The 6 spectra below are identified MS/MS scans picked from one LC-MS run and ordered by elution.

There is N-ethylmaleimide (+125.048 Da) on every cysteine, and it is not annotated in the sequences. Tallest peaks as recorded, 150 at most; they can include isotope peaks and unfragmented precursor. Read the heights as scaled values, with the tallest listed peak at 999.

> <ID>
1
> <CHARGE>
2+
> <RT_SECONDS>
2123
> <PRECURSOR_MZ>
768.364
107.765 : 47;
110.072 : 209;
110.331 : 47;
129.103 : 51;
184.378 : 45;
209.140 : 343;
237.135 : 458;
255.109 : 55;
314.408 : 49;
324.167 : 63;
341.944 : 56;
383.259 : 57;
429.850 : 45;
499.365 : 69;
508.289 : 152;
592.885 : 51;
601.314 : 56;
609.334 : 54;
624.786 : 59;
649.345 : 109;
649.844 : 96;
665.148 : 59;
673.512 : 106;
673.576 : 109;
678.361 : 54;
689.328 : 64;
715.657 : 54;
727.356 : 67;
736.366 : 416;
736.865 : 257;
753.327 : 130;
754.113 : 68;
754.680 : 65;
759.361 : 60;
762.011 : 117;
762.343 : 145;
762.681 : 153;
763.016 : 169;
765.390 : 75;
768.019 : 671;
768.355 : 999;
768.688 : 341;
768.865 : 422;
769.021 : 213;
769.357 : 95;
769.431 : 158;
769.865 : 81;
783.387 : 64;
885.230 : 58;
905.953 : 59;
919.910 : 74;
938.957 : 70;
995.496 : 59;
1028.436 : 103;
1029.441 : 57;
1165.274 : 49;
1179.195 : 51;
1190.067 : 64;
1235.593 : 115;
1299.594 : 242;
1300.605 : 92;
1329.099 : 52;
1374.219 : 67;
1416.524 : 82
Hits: {"HVSAITSSPGGM[Oxidation]M[Oxidation]TK": "90%"}
Share of listed intensity explained: 35%
Cleavages seen: 5 of 14
Assigned peaks: 237.14 = b2, 736.37 = prec-64(2+), 209.14 = a2, 736.87 = prec-64(2+) isotope, 1299.59 = y13, 110.07 = imm(H), 508.29 = b5, 753.33 = y7, 1235.59 = y13-64, 1028.44 = y10, 1300.61 = y13 isotope, 765.39 = b8-18, 689.33 = y7-64, 324.17 = b3, 759.36 = prec-18(2+), 1029.44 = y10 isotope, 609.33 = b6, 678.36 = b7-18, 129.10 = y1-18

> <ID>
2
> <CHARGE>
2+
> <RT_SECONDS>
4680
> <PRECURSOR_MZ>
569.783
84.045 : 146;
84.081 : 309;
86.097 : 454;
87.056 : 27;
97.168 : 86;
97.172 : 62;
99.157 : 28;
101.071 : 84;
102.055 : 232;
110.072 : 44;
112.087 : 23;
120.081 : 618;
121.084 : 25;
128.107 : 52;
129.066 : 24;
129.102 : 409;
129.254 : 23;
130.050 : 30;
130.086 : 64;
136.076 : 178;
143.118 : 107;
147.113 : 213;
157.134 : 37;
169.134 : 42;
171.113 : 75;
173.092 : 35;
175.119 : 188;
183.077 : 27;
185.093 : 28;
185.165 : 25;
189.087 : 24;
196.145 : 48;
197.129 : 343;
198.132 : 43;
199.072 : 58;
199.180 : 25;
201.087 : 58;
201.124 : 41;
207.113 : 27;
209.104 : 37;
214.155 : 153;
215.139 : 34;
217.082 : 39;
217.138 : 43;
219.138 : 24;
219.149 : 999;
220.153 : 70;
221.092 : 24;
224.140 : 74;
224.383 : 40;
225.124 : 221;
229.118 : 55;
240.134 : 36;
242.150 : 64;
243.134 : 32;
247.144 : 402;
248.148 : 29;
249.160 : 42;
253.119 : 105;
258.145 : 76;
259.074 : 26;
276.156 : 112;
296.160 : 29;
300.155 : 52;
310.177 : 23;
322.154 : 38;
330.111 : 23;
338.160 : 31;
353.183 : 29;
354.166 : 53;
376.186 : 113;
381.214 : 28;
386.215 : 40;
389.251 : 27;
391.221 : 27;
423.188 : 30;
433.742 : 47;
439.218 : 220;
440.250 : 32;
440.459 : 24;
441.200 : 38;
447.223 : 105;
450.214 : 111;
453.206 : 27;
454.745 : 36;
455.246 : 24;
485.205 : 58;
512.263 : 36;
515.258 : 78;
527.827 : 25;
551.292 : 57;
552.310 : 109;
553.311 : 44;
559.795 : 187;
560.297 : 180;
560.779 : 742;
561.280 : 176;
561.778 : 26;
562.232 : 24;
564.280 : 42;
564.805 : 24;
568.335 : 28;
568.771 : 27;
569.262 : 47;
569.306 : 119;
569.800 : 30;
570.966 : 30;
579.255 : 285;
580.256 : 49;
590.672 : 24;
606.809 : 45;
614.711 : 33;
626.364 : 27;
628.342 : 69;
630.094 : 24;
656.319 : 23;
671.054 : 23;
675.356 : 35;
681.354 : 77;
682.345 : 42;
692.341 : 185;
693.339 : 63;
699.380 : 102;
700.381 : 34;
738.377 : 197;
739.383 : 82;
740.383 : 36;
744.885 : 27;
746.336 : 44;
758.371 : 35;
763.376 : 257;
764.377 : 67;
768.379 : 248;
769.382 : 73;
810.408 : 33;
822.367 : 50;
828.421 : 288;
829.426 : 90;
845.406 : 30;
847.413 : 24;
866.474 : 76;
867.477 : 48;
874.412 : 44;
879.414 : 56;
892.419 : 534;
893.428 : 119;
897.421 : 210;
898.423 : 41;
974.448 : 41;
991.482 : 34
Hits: {"FVEAIEQM[Oxidation]R": "99%"}
Share of listed intensity explained: 53%
Cleavages seen: 8 of 8
Assigned peaks: 219.15 = a2, 560.78 = prec-18(2+), 120.08 = imm(F), 892.42 = y7, 86.10 = imm(L/I), 247.14 = b2, 828.42 = y7-64, 579.26 = y4, 763.38 = y6, 102.06 = imm(E), 225.12 = internal-IE-18, 175.12 = y1, 692.34 = y5, 561.28 = prec-18(2+) isotope, 84.05 = imm(E-18), 893.43 = y7 isotope, 376.19 = b3, 450.21 = y3, 447.22 = b4, 699.38 = y6-64, 829.43 = y7-64 isotope, 101.07 = imm(Q), 515.26 = y4-64, 220.15 = a2 isotope, 628.34 = y5-64, 764.38 = y6 isotope, 693.34 = y5 isotope, 201.09 = internal-EA, 229.12 = internal-VE, 300.16 = internal-VEA, 580.26 = y4 isotope, 874.41 = y7-18, 201.12 = internal-VE-28, 386.22 = y3-64, 322.15 = y2, 173.09 = internal-EA-28, 700.38 = y6-64 isotope, 991.48 = y8, 215.14 = internal-IE-28, 243.13 = internal-IE, 338.16 = y5-17(2+), 248.15 = b2 isotope, 183.08 = internal-EA-18, 561.78 = prec-18(2+) 2nd isotope, 121.08 = imm(F) isotope, 562.23 = y4-17, 112.09 = imm(R-17)

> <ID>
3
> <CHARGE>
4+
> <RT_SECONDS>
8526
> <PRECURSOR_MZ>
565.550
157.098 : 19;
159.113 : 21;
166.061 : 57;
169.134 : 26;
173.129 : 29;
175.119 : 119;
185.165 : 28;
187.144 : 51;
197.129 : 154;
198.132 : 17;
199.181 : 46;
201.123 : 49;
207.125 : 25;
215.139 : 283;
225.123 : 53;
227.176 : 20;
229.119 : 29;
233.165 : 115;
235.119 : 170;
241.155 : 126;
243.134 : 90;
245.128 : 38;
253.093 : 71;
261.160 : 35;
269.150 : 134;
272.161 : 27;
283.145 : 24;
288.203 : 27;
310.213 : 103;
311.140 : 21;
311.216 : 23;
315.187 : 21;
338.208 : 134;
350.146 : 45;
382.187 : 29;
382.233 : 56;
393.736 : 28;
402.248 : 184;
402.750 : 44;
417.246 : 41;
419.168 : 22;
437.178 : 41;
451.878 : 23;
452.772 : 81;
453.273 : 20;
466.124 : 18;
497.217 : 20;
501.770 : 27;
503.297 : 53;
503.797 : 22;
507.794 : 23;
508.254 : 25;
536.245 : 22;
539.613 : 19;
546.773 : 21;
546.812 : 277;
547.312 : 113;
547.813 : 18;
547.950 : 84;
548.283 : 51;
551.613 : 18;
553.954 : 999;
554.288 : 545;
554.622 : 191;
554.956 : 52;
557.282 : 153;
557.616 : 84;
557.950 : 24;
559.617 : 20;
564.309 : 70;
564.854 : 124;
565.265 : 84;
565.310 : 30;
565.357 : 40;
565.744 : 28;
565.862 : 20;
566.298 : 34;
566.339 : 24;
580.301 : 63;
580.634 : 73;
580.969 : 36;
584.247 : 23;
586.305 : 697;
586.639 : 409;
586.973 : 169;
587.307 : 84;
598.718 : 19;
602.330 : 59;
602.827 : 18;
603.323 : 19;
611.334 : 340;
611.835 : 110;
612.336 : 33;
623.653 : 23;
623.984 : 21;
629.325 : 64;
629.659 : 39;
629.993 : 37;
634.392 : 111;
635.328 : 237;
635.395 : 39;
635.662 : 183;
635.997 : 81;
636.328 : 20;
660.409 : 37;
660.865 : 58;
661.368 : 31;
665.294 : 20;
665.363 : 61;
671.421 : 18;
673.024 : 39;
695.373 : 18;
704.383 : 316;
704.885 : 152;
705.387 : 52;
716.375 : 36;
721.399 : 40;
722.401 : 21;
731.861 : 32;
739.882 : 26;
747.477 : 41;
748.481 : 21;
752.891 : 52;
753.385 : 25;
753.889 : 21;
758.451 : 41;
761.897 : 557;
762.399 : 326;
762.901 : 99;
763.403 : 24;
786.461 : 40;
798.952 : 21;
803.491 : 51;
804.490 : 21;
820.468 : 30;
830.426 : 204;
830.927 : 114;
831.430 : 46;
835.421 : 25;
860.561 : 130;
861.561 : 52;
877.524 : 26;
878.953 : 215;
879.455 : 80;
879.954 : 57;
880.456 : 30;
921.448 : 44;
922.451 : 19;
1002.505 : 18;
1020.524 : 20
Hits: {"ELIFPHDSVESTTPVLYRR": "99%"}
Share of listed intensity explained: 76%
Cleavages seen: 13 of 18
Assigned peaks: 553.95 = y14(3+), 586.31 = y15(3+), 761.90 = y13(2+), 554.29 = y14(3+) isotope, 586.64 = y15(3+) isotope, 611.33 = y10(2+), 762.40 = y13(2+) isotope, 704.38 = y12(2+), 215.14 = a2, 546.81 = y9(2+), 635.33 = y16(3+), 878.95 = y15(2+), 830.43 = y14(2+), 554.62 = y14(3+) 2nd isotope, 402.25 = y6(2+), 635.66 = y16(3+) isotope, 235.12 = internal-PH, 586.97 = y15(3+) 2nd isotope, 197.13 = internal-PV, 704.89 = y12(2+) isotope, 338.21 = b3-18, 175.12 = y1, 233.17 = internal-IF-28, 830.93 = y14(2+) isotope, 547.31 = y9(2+) isotope, 611.84 = y10(2+) isotope, 310.21 = internal-PVL, 762.90 = y13(2+) 2nd isotope, 243.13 = b2, 587.31 = y15(3+) 3rd isotope, 452.77 = y7(2+), 636.00 = y16(3+) 2nd isotope, 879.46 = y15(2+) isotope, 253.09 = internal-HD, 602.33 = y10-18(2+), 660.87 = y11(2+), 879.95 = y15(2+) 2nd isotope, 225.12 = b2-18, 503.30 = y8(2+), 752.89 = y13-18(2+), 554.96 = y14(3+) 3rd isotope, 705.39 = y12(2+) 2nd isotope, 803.49 = y6, 201.12 = internal-VE-28, 831.43 = y14(2+) 2nd isotope, 199.18 = internal-LI-28, 350.15 = internal-PHD, 402.75 = y6(2+) isotope, 921.45 = b8-18, 437.18 = internal-PHDS, 786.46 = y6-17, 673.02 = y17(3+), 245.13 = internal-FP, 261.16 = internal-IF, 612.34 = y10(2+) 2nd isotope, 661.37 = y11(2+) isotope, 880.46 = y15(2+) 3rd isotope, 382.19 = internal-FPH, 229.12 = internal-VE, 393.74 = y6-17(2+), 169.13 = internal-PV-28, 207.13 = internal-PH-28, 763.40 = y13(2+) 3rd isotope, 311.22 = internal-PVL isotope, 536.25 = internal-PHDSV, 503.80 = y8(2+) isotope, 804.49 = y6 isotope, 665.29 = internal-PHDSVE, 497.22 = internal-FPHD, 636.33 = y16(3+) 3rd isotope, 453.27 = y7(2+) isotope, 227.18 = internal-LI, 1020.52 = b9-18, 603.32 = y10-18(2+) 2nd isotope, 922.45 = b8-18 isotope, 547.81 = y9(2+) 2nd isotope, 695.37 = y12-18(2+), 602.83 = y10-18(2+) isotope, 198.13 = internal-PV isotope

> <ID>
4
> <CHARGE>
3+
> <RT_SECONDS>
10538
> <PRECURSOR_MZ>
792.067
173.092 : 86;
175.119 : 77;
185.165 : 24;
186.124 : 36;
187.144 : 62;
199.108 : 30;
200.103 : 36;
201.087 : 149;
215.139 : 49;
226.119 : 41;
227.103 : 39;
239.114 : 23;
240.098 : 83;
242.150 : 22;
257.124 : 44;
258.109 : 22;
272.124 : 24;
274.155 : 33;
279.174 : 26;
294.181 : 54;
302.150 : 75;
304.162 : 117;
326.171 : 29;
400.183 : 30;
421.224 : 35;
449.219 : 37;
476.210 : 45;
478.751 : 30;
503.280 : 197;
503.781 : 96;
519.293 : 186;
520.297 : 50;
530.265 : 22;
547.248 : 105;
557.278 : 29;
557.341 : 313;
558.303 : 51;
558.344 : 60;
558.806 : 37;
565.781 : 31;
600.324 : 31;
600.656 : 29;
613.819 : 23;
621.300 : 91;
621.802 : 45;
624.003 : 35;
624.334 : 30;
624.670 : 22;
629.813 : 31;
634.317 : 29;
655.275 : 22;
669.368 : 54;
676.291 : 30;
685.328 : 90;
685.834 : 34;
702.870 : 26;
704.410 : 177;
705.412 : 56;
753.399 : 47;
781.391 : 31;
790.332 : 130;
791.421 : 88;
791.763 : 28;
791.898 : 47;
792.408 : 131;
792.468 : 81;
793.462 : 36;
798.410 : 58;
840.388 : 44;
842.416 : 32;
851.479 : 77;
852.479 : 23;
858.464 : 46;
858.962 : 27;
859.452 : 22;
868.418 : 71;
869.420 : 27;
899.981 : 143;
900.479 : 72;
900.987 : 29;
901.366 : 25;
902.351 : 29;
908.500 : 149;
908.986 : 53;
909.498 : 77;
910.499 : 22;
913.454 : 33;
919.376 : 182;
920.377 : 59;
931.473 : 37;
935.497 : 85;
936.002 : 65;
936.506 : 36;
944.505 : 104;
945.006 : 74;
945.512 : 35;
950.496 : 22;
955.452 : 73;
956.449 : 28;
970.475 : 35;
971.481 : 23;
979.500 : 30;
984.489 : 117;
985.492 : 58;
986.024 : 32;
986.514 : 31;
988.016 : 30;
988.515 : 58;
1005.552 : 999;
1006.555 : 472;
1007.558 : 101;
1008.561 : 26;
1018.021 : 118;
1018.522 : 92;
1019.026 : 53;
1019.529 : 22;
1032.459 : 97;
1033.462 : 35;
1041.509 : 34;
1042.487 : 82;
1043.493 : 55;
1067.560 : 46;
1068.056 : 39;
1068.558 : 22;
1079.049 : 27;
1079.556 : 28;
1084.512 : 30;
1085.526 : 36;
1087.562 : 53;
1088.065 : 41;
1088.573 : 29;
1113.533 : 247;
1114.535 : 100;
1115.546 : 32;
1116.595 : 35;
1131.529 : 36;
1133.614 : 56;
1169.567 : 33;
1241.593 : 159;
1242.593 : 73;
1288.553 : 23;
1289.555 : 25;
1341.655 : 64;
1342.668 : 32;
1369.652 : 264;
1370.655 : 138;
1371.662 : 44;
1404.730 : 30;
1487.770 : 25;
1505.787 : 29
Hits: {"AEAQLREWEQQPGFFPTIAR": "99%"}
Share of listed intensity explained: 58%
Cleavages seen: 15 of 19
Organism: Drosophila melanogaster
Assigned peaks: 1005.55 = y9, 1006.56 = y9 isotope, 557.34 = y5, 1369.65 = b11, 1113.53 = b9, 503.28 = y9(2+), 704.41 = y6, 1241.59 = b10, 201.09 = b2, 908.50 = y8, 1370.66 = b11 isotope, 984.49 = b8, 1007.56 = y9 2nd isotope, 1114.54 = b9 isotope, 503.78 = y9(2+) isotope, 621.30 = b10(2+), 685.33 = b11(2+), 173.09 = a2, 240.10 = internal-EQ-18, 851.48 = y7, 175.12 = y1, 909.50 = y8 isotope, 302.15 = internal-PGF, 1242.59 = b10 isotope, 1341.66 = a11, 187.14 = internal-TI-28, 558.34 = y5 isotope, 798.41 = b7, 985.49 = b8 isotope, 988.52 = y16(2+) isotope, 705.41 = y6 isotope, 1133.61 = y10, 669.37 = b6, 1087.56 = y18(2+), 558.30 = y10-18(2+), 215.14 = internal-TI, 621.80 = b10(2+) isotope, 257.12 = internal-QQ, 1371.66 = b11 2nd isotope, 226.12 = internal-QP, 1088.07 = y18(2+) isotope, 449.22 = internal-PGFF, 931.47 = y15(2+), 558.81 = y10-18(2+) isotope, 200.10 = internal-AQ, 1116.60 = y10-17, 685.83 = b11(2+) isotope, 1342.67 = a11 isotope, 1115.55 = b9 2nd isotope, 781.39 = b7-17, 988.02 = y16(2+), 400.18 = b4, 199.11 = internal-PT, 979.50 = y16-17(2+), 1088.57 = y18(2+) 2nd isotope, 1079.56 = y18-17(2+) isotope, 1079.05 = y18-17(2+), 1008.56 = y9 3rd isotope, 279.17 = y5(2+), 272.12 = b3, 852.48 = y7 isotope, 242.15 = internal-QL, 258.11 = internal-EQ, 910.50 = y8 2nd isotope

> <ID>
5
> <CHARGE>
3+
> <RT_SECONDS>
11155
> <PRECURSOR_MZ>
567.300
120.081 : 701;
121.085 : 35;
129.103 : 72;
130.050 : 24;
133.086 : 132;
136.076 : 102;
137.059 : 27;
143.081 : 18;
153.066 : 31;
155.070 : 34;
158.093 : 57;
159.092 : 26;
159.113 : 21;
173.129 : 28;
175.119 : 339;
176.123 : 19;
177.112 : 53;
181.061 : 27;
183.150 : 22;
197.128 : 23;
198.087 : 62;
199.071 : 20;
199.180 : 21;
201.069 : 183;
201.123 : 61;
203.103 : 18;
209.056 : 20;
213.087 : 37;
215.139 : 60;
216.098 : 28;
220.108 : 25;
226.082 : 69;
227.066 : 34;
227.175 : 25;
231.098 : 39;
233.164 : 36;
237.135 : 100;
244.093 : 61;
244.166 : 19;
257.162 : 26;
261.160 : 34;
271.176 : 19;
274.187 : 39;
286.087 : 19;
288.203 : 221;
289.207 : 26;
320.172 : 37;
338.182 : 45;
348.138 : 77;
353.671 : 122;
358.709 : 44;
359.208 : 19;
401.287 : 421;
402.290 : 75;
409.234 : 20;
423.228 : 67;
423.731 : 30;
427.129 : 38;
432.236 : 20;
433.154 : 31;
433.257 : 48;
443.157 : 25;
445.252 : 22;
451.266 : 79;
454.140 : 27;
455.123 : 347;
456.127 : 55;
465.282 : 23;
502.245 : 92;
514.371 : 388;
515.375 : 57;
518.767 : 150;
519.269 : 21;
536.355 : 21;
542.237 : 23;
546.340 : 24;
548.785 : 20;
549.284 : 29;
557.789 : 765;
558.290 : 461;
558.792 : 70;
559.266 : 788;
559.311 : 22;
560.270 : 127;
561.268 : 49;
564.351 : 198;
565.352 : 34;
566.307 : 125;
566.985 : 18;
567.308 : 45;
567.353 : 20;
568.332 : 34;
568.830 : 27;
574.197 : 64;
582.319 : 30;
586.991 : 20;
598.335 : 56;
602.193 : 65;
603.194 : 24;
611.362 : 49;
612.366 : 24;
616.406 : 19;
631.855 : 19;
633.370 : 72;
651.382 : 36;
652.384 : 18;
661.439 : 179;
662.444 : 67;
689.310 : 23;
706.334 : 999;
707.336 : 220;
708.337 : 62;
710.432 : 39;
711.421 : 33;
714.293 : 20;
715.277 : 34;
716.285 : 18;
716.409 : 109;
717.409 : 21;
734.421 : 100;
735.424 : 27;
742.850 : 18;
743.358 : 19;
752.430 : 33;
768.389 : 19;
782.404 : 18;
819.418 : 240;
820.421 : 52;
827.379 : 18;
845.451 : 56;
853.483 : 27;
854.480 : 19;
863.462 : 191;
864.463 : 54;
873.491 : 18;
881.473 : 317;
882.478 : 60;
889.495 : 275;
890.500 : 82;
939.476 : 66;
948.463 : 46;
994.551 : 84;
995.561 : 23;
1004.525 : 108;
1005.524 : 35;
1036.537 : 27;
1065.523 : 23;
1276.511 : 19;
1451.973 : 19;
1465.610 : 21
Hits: {"VHTLLSTEIFGCVR": "99%"}
Share of listed intensity explained: 48%
Cleavages seen: 12 of 13
Organism: Drosophila melanogaster
Assigned peaks: 706.33 = y5, 559.27 = y4, 120.08 = imm(F), 175.12 = y1, 881.47 = b8, 819.42 = y6, 707.34 = y5 isotope, 564.35 = b5, 863.46 = b8-18, 560.27 = y4 isotope, 353.67 = y5(2+), 237.14 = b2, 734.42 = b7-18, 502.25 = y3, 994.55 = b9, 451.27 = b4, 633.37 = b6-18, 708.34 = y5 2nd isotope, 201.12 = internal-LS, 882.48 = b8 isotope, 215.14 = internal-TL, 158.09 = y1-17, 864.46 = b8-18 isotope, 820.42 = y6 isotope, 561.27 = y4 2nd isotope, 433.26 = b4-18, 948.46 = y7, 338.18 = b3, 274.19 = y2, 231.10 = internal-TE, 213.09 = internal-TE-18, 320.17 = b3-18, 651.38 = b6, 233.16 = internal-IF-28, 121.09 = imm(F) isotope, 565.35 = b5 isotope, 261.16 = internal-IF, 752.43 = b7, 433.15 = internal-FGC, 173.13 = internal-LS-28, 735.42 = b7-18 isotope, 853.48 = a8, 257.16 = y2-17, 227.18 = internal-LL, 546.34 = b5-18, 197.13 = internal-TL-18, 689.31 = y5-17, 542.24 = y4-17, 465.28 = internal-HTLL, 995.56 = b9 isotope, 199.18 = internal-LL-28, 536.36 = a5, 432.24 = b8-18(2+), 176.12 = y1 isotope, 286.09 = internal-GC, 854.48 = a8 isotope, 203.10 = internal-TE-28, 652.38 = b6 isotope

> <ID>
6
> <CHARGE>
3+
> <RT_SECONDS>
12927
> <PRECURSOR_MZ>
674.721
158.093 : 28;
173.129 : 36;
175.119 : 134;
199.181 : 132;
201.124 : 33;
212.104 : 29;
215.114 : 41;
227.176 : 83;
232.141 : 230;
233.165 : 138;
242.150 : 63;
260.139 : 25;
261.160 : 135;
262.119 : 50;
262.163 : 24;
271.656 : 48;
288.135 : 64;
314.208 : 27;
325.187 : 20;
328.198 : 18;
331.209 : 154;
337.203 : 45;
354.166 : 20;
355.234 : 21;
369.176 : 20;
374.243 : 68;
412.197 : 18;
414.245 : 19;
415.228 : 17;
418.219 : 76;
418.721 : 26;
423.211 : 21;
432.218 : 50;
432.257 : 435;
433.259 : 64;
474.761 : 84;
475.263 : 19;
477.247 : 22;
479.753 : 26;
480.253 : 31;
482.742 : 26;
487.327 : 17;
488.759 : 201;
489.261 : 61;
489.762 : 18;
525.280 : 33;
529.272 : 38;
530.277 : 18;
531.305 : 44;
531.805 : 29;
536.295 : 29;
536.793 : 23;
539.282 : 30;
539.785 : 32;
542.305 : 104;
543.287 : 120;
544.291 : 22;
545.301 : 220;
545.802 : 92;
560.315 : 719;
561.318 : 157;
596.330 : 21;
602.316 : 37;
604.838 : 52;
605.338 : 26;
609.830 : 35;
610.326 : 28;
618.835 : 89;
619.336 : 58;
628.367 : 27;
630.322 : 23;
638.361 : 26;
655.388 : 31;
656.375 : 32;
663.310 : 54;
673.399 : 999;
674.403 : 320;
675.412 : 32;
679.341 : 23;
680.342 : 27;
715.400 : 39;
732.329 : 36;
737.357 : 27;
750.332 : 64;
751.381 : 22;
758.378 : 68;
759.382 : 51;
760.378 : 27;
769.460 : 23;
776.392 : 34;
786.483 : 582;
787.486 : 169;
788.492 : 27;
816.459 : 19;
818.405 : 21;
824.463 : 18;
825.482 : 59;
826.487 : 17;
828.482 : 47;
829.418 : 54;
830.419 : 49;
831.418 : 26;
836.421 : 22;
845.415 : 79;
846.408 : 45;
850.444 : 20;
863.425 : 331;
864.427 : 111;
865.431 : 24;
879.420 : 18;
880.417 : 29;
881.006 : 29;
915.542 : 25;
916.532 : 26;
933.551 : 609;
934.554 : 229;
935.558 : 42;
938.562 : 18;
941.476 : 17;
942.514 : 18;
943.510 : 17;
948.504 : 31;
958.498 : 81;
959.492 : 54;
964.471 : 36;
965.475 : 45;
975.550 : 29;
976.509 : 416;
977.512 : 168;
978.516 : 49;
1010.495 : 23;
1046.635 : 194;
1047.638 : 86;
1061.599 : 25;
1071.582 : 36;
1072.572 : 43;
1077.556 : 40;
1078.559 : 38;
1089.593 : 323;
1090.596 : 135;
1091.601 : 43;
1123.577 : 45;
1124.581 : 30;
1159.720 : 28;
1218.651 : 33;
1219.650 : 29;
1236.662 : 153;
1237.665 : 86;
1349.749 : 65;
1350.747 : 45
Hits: {"FNSKGESILLFLIQTVGR": "99%"}
Share of listed intensity explained: 71%
Cleavages seen: 13 of 17
Organism: Drosophila melanogaster
Assigned peaks: 560.32 = y5, 933.55 = y8, 786.48 = y7, 432.26 = y4, 976.51 = b9, 863.43 = b8, 1089.59 = b10, 232.14 = y2, 934.55 = y8 isotope, 545.30 = b10(2+), 488.76 = b9(2+), 1046.64 = y9, 787.49 = y7 isotope, 977.51 = b9 isotope, 561.32 = y5 isotope, 331.21 = y3, 1236.66 = b11, 233.17 = internal-LF-28, 1090.60 = b10 isotope, 261.16 = internal-LF, 175.12 = y1, 199.18 = internal-IL-28, 543.29 = y5-17, 864.43 = b8 isotope, 542.31 = y5-18, 545.80 = b10(2+) isotope, 618.84 = b11(2+), 1047.64 = y9 isotope, 1237.67 = b11 isotope, 227.18 = internal-IL, 958.50 = b9-18, 845.42 = b8-18, 374.24 = internal-LLF, 1349.75 = b12, 433.26 = y4 isotope, 242.15 = internal-IQ, 489.26 = b9(2+) isotope, 619.34 = b11(2+) isotope, 663.31 = b6, 262.12 = b2, 432.22 = b8(2+), 978.52 = b9 2nd isotope, 271.66 = y5-18(2+), 337.20 = y6(2+), 1350.75 = b12 isotope, 1091.60 = b10 2nd isotope, 1072.57 = b10-17, 935.56 = y8 2nd isotope, 215.11 = y2-17, 173.13 = internal-SI-28, 732.33 = b7-18, 1071.58 = b10-18, 609.83 = b11-18(2+), 1218.65 = b11-18, 201.12 = internal-SI, 656.38 = y6-17, 480.25 = b9-18(2+) isotope, 655.39 = y6-18, 536.30 = b10-18(2+), 1219.65 = b11-18 isotope, 610.33 = b11-18(2+) isotope, 158.09 = y1-17, 1159.72 = y10, 314.21 = internal-SIL, 788.49 = y7 2nd isotope, 916.53 = y8-17, 479.75 = b9-18(2+), 915.54 = y8-18, 1061.60 = a10, 865.43 = b8 2nd isotope, 262.16 = internal-LF isotope, 769.46 = y7-17, 536.79 = b10-18(2+) isotope, 544.29 = y5-17 isotope, 477.25 = b4, 355.23 = internal-LIQ, 423.21 = b8-18(2+), 414.25 = y4-18, 489.76 = b9(2+) 2nd isotope, 328.20 = y6-18(2+), 487.33 = internal-ILLF, 415.23 = y4-17

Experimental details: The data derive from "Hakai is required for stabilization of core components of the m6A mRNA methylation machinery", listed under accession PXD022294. Species: Drosophila melanogaster. Conditions of this sample: strain: S2R+; material: cells; genotype: control knockdown (lacZ dsRNA). The proteins were cleaved with trypsin. Mass spectrometer Q Exactive Plus, fragmentation HCD.